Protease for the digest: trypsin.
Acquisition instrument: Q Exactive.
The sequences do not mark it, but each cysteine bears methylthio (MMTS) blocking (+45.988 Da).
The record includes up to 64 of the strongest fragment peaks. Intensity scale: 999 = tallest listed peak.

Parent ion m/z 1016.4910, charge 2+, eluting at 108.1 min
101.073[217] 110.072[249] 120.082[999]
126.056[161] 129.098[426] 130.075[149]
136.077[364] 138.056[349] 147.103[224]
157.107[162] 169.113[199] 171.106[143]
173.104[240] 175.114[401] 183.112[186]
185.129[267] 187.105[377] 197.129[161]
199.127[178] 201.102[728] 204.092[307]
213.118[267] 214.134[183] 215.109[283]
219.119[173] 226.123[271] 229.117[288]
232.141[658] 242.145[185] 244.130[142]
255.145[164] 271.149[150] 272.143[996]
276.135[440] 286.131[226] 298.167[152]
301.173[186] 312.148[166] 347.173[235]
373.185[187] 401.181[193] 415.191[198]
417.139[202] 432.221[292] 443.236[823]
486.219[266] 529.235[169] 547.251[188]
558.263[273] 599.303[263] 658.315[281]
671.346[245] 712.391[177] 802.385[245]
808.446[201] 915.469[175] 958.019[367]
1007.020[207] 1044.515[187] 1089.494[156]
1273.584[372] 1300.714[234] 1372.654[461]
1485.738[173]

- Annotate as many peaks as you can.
  y4	443.236
y5	558.263
y6	671.346
y7	802.385
y8	915.469
y9	1044.515
y11	1273.584
y12	1372.654
y13	1485.738
b5	547.251
y1-H2O	157.107
y2-NH3	255.145
b4-H2O	401.181
b5-H2O	529.235
a3	244.130
AFQ internal	347.173
Imm-F	120.082

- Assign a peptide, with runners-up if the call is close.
  1) EAAFQIVNDELMLDGNPR - 0.99

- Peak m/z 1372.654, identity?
  m/z 1372.654 is assigned as y12, that is, the last 12 residues (VNDELMLDGNPR), charge 1+.

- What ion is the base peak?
  That's Imm-F at m/z 120.082, in other words the immonium ion of phenylalanine.